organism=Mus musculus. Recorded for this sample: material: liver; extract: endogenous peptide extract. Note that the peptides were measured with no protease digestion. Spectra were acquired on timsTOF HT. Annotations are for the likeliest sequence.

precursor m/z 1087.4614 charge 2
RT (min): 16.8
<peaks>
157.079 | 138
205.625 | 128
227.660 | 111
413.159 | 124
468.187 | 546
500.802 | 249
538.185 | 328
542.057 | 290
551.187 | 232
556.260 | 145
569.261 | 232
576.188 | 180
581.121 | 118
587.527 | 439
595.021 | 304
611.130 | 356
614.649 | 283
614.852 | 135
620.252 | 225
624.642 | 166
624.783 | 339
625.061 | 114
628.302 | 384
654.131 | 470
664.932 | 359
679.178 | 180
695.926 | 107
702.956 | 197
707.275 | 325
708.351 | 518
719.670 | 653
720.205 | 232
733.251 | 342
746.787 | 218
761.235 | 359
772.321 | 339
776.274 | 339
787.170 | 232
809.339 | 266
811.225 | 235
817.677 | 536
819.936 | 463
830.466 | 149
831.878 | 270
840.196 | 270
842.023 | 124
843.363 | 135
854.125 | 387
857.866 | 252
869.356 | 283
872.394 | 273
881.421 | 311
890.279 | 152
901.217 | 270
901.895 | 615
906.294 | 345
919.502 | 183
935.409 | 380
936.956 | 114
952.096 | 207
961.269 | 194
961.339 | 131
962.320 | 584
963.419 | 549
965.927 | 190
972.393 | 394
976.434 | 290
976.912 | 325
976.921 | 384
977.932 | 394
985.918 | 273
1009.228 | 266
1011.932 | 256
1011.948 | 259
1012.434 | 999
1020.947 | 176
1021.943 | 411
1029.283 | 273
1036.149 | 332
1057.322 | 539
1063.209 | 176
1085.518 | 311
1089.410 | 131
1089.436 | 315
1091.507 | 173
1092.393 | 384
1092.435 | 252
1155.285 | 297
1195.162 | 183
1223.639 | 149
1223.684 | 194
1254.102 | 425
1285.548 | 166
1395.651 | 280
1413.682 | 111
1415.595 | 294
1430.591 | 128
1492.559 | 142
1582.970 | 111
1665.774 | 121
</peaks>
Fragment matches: 1085.518 = y10+; 1413.682 = y13+; 761.235 = b6+; 890.279 = b7+; 961.339 = b8+; 1089.410 = b9+; 1285.548 = b11+; 1020.947 = b18++; 1395.651 = y13-H2O+; 976.434 = b17-H2O++; 976.912 = b17-NH3++; 1011.932 = b18-H2O++; 1012.434 = b18-NH3++; 733.251 = a6+
Hits:
1) DEEEEEEAKPVEPVEETAD - 0.90
Backbone bonds with an ion: 6 of 18
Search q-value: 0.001